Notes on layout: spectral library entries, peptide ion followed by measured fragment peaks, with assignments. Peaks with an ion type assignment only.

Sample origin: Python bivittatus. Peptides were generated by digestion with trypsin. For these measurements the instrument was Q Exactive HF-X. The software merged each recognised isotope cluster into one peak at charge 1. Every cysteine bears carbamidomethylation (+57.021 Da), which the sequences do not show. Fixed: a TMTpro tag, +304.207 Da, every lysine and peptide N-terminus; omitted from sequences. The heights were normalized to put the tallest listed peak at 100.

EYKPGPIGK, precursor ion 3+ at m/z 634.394
m/z=1901.168 i=100 assignment=precursor / m/z=872.556 i=64 assignment=y(6) / m/z=1029.622 i=37 assignment=b(3) / m/z=508.342 i=31 assignment=y(2) / m/z=305.214 i=17 assignment=tag ion / m/z=434.257 i=17 assignment=b(1)
m/z=451.320 i=16 assignment=y(1) / m/z=718.478 i=16 assignment=y(4) / m/z=1001.627 i=14 assignment=a(3) / m/z=1183.696 i=14 assignment=b(5) / m/z=775.500 i=11 assignment=y(5) / m/z=597.321 i=11 assignment=b(2)
m/z=1393.833 i=10 assignment=b(7) / m/z=1304.853 i=7 assignment=y(7) / m/z=1467.920 i=6 assignment=y(8) / m/z=1365.838 i=5 assignment=a(7) / m/z=621.426 i=3 assignment=y(3) / m/z=1126.675 i=3 assignment=b(4)
How sure: very high

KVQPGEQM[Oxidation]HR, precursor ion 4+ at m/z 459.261
m/z=737.516 i=100 assignment=b(1) / m/z=836.585 i=88 assignment=b(2) / m/z=964.643 i=79 assignment=b(3) / m/z=110.072 i=73 assignment=immonium H / m/z=175.119 i=72 assignment=y(1) / m/z=806.389 i=36 assignment=y(7)-CH4SO
m/z=305.214 i=18 assignment=tag ion / m/z=312.178 i=13 assignment=y(2) / m/z=523.274 i=12 assignment=y(4)-CH4SO / m/z=559.862 i=12 assignment=b(5)^2 / m/z=709.339 i=12 assignment=y(6)-CH4SO / m/z=155.082 i=11 assignment=internal PG
m/z=395.216 i=11 assignment=y(3)-CH4SO / m/z=158.093 i=11 assignment=y(1)-NH3 / m/z=587.272 i=9 assignment=y(4) / m/z=652.316 i=9 assignment=y(5)-CH4SO / m/z=435.699 i=8 assignment=y(7)^2 / m/z=112.087 i=8 assignment=immonium R-NH3
m/z=870.384 i=7 assignment=y(7) / m/z=551.350 i=7 assignment=b(5)-NH3^2 / m/z=295.151 i=5 assignment=y(2)-NH3
How sure: very high

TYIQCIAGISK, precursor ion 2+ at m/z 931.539
m/z=1862.071 i=100 assignment=precursor / m/z=538.352 i=38 assignment=y(2) / m/z=708.458 i=28 assignment=y(4) / m/z=682.410 i=28 assignment=b(3) / m/z=779.495 i=28 assignment=y(5) / m/z=451.320 i=28 assignment=y(1)
m/z=970.499 i=26 assignment=b(5) / m/z=569.326 i=26 assignment=b(2) / m/z=406.262 i=23 assignment=b(1) / m/z=810.468 i=21 assignment=b(4) / m/z=1154.619 i=21 assignment=b(7) / m/z=305.214 i=21 assignment=tag ion
m/z=1083.582 i=21 assignment=b(6) / m/z=1211.642 i=20 assignment=b(8) / m/z=1324.725 i=15 assignment=b(9) / m/z=1052.611 i=14 assignment=y(7) / m/z=1180.669 i=11 assignment=y(8) / m/z=892.579 i=9 assignment=y(6)
m/z=651.437 i=7 assignment=y(3) / m/z=1162.651 i=7 assignment=y(8)-H2O / m/z=654.415 i=7 assignment=a(3) / m/z=942.505 i=7 assignment=a(5) / m/z=1055.589 i=7 assignment=a(6) / m/z=1293.757 i=6 assignment=y(9)
m/z=541.330 i=5 assignment=a(2) / m/z=1411.760 i=5 assignment=b(10) / m/z=1296.734 i=5 assignment=a(9) / m/z=1456.813 i=4 assignment=y(10) / m/z=136.076 i=4 assignment=immonium Y / m/z=551.315 i=3 assignment=b(2)-H2O
m/z=378.267 i=3 assignment=a(1)
How sure: very high

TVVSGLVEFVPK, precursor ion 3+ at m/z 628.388
m/z=548.373 i=100 assignment=y(2) / m/z=861.536 i=62 assignment=b(6) / m/z=748.452 i=55 assignment=b(5) / m/z=730.441 i=20 assignment=b(5)-H2O / m/z=120.081 i=17 assignment=immonium F / m/z=1089.647 i=16 assignment=b(8)
m/z=451.320 i=15 assignment=y(1) / m/z=604.399 i=13 assignment=b(3) / m/z=960.604 i=10 assignment=b(7) / m/z=505.330 i=8 assignment=b(2) / m/z=229.118 i=7 assignment=internal VE / m/z=673.419 i=6 assignment=b(4)-H2O
m/z=691.430 i=6 assignment=b(4) / m/z=833.541 i=5 assignment=a(6) / m/z=305.214 i=4 assignment=tag ion / m/z=647.441 i=4 assignment=y(3) / m/z=406.262 i=4 assignment=b(1) / m/z=277.118 i=3 assignment=internal EF
m/z=843.527 i=2 assignment=b(6)-H2O / m/z=249.123 i=2 assignment=internal EF-CO / m/z=794.510 i=2 assignment=y(4) / m/z=1236.715 i=2 assignment=b(9) / m/z=1061.652 i=2 assignment=a(8) / m/z=201.123 i=1 assignment=internal VE-CO
m/z=376.186 i=1 assignment=internal VEF
How sure: very high